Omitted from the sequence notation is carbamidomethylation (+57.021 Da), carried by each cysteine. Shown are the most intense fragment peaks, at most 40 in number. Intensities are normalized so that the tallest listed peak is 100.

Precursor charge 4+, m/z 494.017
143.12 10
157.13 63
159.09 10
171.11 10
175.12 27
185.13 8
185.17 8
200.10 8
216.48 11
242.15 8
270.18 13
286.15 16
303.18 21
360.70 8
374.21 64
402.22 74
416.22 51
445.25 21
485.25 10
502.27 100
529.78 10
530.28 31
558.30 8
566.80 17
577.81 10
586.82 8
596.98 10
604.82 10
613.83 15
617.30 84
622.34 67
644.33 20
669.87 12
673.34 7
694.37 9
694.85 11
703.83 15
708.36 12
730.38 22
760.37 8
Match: AIGLVIPELNGKLDGAAQR, carrying a calcium ion in place of two protons (+37.947 Da) at an undetermined site, probability 0.90
From protein: Glyceraldehyde-3-phosphate dehydrogenase (gapC, Q8DVV3)
Location: 218-236
Organism: Streptococcus mutans
Measured neutral mass: 1972.039 Da
Assignments: 502.27 y5, 617.30 y6, 622.34 b12++, 374.21 y3, 157.13 a2, 175.12 y1, 730.38 y7, 303.18 y2, 445.25 y4, 286.15 y2-NH3, 613.83 b12-NH3++, 703.83 y13++, 270.18 internal GLV, 669.87 b13-H2O++, 596.98 y17+++, 171.11 internal IG, 143.12 internal IG-CO, 242.15 b3, 200.10 internal AQ, 760.37 y14++, 185.13 b2

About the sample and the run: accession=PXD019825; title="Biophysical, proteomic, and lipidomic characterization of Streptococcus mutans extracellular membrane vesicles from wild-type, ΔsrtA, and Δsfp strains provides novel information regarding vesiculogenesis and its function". Organism of origin: Streptococcus mutans serotype C. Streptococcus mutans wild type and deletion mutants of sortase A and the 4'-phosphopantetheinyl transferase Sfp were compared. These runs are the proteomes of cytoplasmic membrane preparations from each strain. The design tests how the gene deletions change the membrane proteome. Experimental condition: material: cytoplasmic membrane; medium: Terleckyj defined medium; genotype: sfp deletion. The sample was digested using trypsin. Recorded on Q Exactive HF.